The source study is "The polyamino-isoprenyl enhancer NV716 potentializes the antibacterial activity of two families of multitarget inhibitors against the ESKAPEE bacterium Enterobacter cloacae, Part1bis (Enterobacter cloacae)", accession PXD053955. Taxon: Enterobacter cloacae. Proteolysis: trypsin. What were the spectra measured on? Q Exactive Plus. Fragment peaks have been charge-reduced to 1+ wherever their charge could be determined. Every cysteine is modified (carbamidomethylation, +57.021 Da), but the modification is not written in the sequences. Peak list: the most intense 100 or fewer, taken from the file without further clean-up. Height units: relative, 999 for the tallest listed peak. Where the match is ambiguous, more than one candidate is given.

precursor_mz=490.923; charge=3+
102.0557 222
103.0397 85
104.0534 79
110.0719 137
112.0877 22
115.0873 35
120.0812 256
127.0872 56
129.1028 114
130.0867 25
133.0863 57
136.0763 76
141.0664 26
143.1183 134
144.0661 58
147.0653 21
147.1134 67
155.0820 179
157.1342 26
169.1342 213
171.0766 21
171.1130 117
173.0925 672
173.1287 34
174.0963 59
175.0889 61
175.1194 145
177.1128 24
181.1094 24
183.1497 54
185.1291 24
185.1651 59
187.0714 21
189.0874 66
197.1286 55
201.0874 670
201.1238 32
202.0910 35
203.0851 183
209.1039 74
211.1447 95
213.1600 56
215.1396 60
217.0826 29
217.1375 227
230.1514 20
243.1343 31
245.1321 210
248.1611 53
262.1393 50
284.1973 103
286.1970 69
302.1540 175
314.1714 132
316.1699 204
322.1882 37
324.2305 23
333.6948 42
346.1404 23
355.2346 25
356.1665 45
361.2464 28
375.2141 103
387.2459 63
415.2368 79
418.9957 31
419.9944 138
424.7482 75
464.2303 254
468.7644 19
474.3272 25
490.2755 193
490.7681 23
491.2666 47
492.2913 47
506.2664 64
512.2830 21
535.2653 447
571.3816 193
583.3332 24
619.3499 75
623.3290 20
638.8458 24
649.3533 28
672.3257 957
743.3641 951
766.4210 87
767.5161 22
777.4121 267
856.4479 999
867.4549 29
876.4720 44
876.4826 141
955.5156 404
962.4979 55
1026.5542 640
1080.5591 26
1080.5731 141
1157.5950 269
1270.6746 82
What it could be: {"AELMAVLAHAGMTR": "near certain"}
PTMs: none
Elemental formula: C62H107N19O18S2
Explained intensity: 69%
Bonds covered: 10 of 13
Fragment matches: y8 856.4479, y6 672.3257, y7 743.3641, a2 173.0925, b2 201.0874, y10 1026.5542, y5 535.2653, y9 955.5156, y11 1157.5950, y4 464.2303, int(LM-CO) 217.1375, immonium E 102.0557, int(LM) 245.1321, int(LMA) 316.1699, int(MA) 203.0851, int(MAV) 302.1540, y1 175.1194, immonium H 110.0719, int(AV-CO) 143.1183, b3 314.1714, int(AV) 171.1130, int(AVL) 284.1973, y12 1270.6746, immonium M 104.0534, int(LMAV) 415.2368, int(AH) 209.1039, int(MA-CO) 175.0889, int(EL-CO) 215.1396, int(VL-CO) 185.1651, a2 isotope 174.0963, int(VL) 213.1600, int(LAH) 322.1882, b2 isotope 202.0910, int(EL) 243.1343, int(LA-CO) 157.1342, int(AVLA) 355.2346, int(LA) 185.1291, int(AH-CO) 181.1094, immonium R-NH3 112.0877